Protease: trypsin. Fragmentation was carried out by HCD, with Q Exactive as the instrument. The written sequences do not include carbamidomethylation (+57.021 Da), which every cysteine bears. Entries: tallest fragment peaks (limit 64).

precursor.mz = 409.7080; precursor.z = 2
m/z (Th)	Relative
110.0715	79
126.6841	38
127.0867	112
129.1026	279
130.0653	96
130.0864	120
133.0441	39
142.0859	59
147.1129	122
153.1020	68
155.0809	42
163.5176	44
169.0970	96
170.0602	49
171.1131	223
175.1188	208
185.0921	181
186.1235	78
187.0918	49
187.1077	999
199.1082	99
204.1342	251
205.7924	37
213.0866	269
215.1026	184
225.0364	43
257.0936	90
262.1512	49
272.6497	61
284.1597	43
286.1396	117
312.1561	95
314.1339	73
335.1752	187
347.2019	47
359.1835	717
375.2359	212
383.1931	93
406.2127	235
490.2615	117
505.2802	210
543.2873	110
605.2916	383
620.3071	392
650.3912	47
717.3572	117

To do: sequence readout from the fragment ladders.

The precursor ion (m/z 409.7080, charge 2+) has a neutral mass of 817.401 Da.

Here is the y series, read from the C-terminus and starting from water plus a proton (19.018):
y1 147.1129: +128.0951 = K
y2 204.1342: +57.0213 = G
y3 335.1752: +131.0410 = M
y4 406.2127: +71.0375 = A
y5 505.2802: +99.0675 = V
y6 620.3071: +115.0269 = D
y7 717.3572: +97.0501 = P
Spacing between the final y ion and MH+: 101.05 = T

The b ions, taken from the N-terminus, build up from a proton (1.007):
b2 199.1082: +198.1009 = perhaps P + T (order unknown)
b3 314.1339: +115.0257 = D

Peptide matched to the spectrum: TPDVAMGK, computed mass 817.400 Da.

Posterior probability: 99%
Fragment annotation: y1 = 147.1129; y2 = 204.1342; y3 = 335.1752; y4 = 406.2127; y5 = 505.2802; y6 = 620.3071; y7 = 717.3572; y7(2+) = 359.1835; b2 = 199.1082; b3 = 314.1339; y1-18 = 129.1026; y1-17 = 130.0864; y2-18 = 186.1235; y2-17 = 187.1077; a2 = 171.1131; a3 = 286.1396; internal PD-28 = 185.0921; internal PD = 213.0866; internal DV = 215.1026; internal PDV = 312.1561; internal PDVA = 383.1931